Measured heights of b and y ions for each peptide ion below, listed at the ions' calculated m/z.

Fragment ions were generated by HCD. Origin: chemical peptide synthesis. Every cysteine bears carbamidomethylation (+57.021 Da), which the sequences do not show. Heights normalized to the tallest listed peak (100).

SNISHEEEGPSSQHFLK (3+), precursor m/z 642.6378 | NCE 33
202.082/100 = b2
472.253/42 = y8^2
147.113/36 = y1
500.764/32 = y9^2
846.447/30 = y7
983.406/26 = b9
806.374/26 = y14^2
407.265/26 = y3
759.415/25 = y6
544.324/24 = y4
260.197/22 = y2
797.342/22 = b7
762.857/18 = y13^2
943.500/18 = y8
668.300/16 = b6
926.385/15 = b8
1000.521/14 = y9
862.916/12 = y15^2
315.166/12 = b3
380.211/9 = y6^2
539.257/8 = b5
833.858/7 = b15^2
672.383/6 = y5
760.324/6 = b14^2
1129.564/6 = y10
565.285/5 = y10^2
1387.649/5 = y12
694.328/5 = y12^2
584.249/4 = b11^2
1258.606/4 = y11
402.198/4 = b4
1382.582/3 = b13
890.400/3 = b16^2
272.666/3 = y4^2
463.696/2 = b8^2
423.727/2 = y7^2
540.733/2 = b10^2
204.136/2 = y3^2
919.937/2 = y16^2
399.175/1 = b7^2

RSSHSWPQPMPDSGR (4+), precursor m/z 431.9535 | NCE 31
531.252/100 = y5
483.731/86 = b8^2
319.172/39 = y3
741.333/32 = y13^2
741.343/32 = b6
532.257/28 = b9^2
371.175/20 = b6^2
175.119/11 = y1
266.130/10 = y5^2
419.701/9 = b7^2
434.199/9 = y4
555.263/9 = b5
355.174/5 = b9^3
322.823/5 = b8^3
468.231/4 = b4
759.345/2 = y7
966.454/1 = b8
662.293/1 = y6
278.135/1 = b5^2
232.140/1 = y2
244.140/1 = b2

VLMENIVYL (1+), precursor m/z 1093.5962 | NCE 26
700.370/100 = b6
799.438/53 = b7
587.286/51 = b5
962.502/17 = b8
473.243/10 = b4
213.160/4 = b2

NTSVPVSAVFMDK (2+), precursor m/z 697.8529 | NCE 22
993.507/100 = y9
216.098/19 = b2
1179.608/13 = y11
402.198/10 = b4
1092.576/6 = y10
497.257/5 = y9^2
303.130/4 = b3
797.386/2 = y7
540.249/2 = y4
896.455/1 = y8
546.792/1 = y10^2
639.317/1 = y5
640.831/1 = y12^2
262.140/1 = y2
710.354/1 = y6
393.180/1 = y3
855.457/1 = b9
147.113/1 = y1
598.320/1 = b6

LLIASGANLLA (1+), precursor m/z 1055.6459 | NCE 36
227.175/100 = b2
340.259/33 = b3
411.297/12 = b4
740.430/9 = b8
626.387/8 = b7
555.350/6 = b6
853.514/4 = b9
498.329/3 = b5
203.139/3 = y2
316.223/1 = y3

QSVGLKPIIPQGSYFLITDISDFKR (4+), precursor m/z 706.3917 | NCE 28
629.660/100 = y16^3
981.500/92 = y8
943.986/81 = y16^2
652.341/48 = y5
880.452/39 = y7
1094.584/33 = y9
547.796/32 = y9^2
831.430/32 = y14^2
936.588/29 = b9
677.872/26 = y11^2
491.254/25 = y8^2
765.425/25 = y6
383.216/21 = y6^2
604.338/18 = y10^2
808.446/16 = b15^2
1207.668/16 = y10
565.309/16 = y4
175.119/15 = y1
450.282/13 = y3
759.404/12 = y12^2
802.920/10 = y13^2
895.460/10 = y15^2
864.988/9 = b16^2
216.098/8 = b2
412.255/7 = b8^2
440.730/6 = y7^2
1354.737/6 = y11
581.353/5 = b11^2
737.400/4 = y19^3
315.166/3 = b3
303.214/3 = y2

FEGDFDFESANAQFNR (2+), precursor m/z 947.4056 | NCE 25
907.438/100 = y8
1036.481/64 = y9
1183.549/59 = y10
1298.576/46 = y11
820.406/40 = y7
711.262/37 = b6
749.369/36 = y6
564.289/36 = y4
449.167/33 = b4
436.230/31 = y3
635.326/31 = y5
1445.644/27 = y12
277.118/23 = b2
289.162/21 = y2
858.330/17 = b7
987.373/14 = b8
1617.693/14 = y14
175.119/11 = y1
596.235/11 = b5
1458.581/10 = b13
1259.485/9 = b11
809.350/8 = y14^2
334.140/8 = b3
873.871/7 = y15^2
1560.671/7 = y13